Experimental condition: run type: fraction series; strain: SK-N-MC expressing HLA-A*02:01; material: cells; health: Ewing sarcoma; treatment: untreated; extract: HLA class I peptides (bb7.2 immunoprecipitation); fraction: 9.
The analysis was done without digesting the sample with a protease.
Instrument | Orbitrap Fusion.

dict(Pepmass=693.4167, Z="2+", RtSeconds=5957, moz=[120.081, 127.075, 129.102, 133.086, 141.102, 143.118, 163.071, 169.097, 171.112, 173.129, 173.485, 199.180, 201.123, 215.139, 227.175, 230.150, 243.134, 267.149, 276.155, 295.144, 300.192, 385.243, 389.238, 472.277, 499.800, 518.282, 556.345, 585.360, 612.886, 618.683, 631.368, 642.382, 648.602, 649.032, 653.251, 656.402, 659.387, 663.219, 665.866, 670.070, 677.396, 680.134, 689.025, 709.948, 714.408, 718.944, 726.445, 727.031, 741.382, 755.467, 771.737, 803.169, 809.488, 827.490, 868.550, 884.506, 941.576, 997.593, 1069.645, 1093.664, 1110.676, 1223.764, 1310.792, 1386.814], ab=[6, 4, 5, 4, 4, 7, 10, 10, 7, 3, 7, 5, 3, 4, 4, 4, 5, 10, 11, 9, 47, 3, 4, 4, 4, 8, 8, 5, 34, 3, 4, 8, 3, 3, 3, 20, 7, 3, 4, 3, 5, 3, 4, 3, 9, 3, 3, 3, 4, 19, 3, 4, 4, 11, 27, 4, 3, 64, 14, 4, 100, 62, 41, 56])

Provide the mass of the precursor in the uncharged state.
1384.819 Da, found by subtracting 1.00728 from the m/z and multiplying the difference by 2.

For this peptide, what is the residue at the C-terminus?
Glycine (G).

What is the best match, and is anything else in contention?
1. AVITKELIEIISG (prob. 0.99)

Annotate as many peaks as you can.
1110.68,b10
997.59,b9
1223.76,b11
1310.79,b12
868.55,b8
755.47,b7
276.16,y3
163.07,y2
518.28,y5
642.38,b6
143.12,a2
171.11,b2
243.13,internal EL
199.18,internal LI-CO
472.28,internal ITKE
227.18,internal LI
230.15,internal TK
215.14,internal IT
389.24,y4
631.37,y6
385.24,b4
173.13,internal IS-CO
201.12,internal IS
726.45,y7-H2O

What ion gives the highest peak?
The annotation at m/z 1110.676 is b10, which stands for the first 10 residues (AVITKELIEI), charge 1+.